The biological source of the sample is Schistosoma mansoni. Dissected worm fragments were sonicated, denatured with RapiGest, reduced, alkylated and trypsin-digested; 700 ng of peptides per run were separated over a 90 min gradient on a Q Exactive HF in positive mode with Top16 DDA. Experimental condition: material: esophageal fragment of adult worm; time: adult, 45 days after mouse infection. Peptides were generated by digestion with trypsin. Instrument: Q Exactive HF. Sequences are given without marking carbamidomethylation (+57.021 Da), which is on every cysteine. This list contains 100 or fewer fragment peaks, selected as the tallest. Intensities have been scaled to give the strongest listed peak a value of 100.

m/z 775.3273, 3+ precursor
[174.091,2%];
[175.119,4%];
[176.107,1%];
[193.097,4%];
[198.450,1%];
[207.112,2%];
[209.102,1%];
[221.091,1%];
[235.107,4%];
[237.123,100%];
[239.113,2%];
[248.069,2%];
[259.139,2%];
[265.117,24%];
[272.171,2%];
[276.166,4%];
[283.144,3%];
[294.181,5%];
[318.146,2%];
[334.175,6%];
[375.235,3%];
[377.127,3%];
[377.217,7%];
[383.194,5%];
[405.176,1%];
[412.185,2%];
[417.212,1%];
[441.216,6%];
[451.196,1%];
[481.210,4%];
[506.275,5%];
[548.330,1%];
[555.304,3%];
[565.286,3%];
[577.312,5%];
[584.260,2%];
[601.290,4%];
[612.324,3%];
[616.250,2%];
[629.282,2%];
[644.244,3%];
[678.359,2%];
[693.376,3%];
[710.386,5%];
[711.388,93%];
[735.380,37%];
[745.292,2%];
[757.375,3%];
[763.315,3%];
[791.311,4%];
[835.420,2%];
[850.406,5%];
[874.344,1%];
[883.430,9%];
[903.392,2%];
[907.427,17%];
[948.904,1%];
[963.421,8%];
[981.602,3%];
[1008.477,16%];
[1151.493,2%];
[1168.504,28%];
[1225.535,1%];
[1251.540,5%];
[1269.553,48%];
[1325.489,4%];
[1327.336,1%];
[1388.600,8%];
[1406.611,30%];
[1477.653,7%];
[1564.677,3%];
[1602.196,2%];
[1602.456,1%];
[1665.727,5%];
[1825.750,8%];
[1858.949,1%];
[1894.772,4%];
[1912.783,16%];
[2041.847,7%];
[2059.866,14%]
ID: TYFSCTSAHTCTGDGTAMVTR [99%]
Mods: only the fixed ones; Molecular formula: C94H146N28O35S3; Calculated monoisotopic mass: 2322.9668 Da; Bonds covered: 19 of 20; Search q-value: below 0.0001; Protein: Succinate dehydrogenase [ubiquinone] flavoprotein subunit, mitochondrial (G4LY63); Protein positions: 245-265; Organism: Schistosoma mansoni; Measured neutral mass: 2322.960 Da
Fragment annotation: y1 (175.119); internal-FS-28 (207.112); internal-AH (209.102); internal-FS (235.107); a2 (237.123); internal-HT (239.113); internal-SC (248.069); y2-17 (259.139); b2 (265.117); y2 (276.166); y3 (375.235); b3 (412.185); b4-18 (481.210); y4 (506.275); y5 (577.312); y6 (678.359); y7 (735.380); y8 (850.406); b16^2 (874.344); y9 (907.427); y10 (1008.477); y11 (1168.504); y12-18 (1251.540); y12 (1269.553); y13-18 (1388.600); y13 (1406.611); y14 (1477.653); y15 (1564.677); y16 (1665.727); y17 (1825.750); y18-18 (1894.772); y18 (1912.783); y19-18 (2041.847); y19 (2059.866)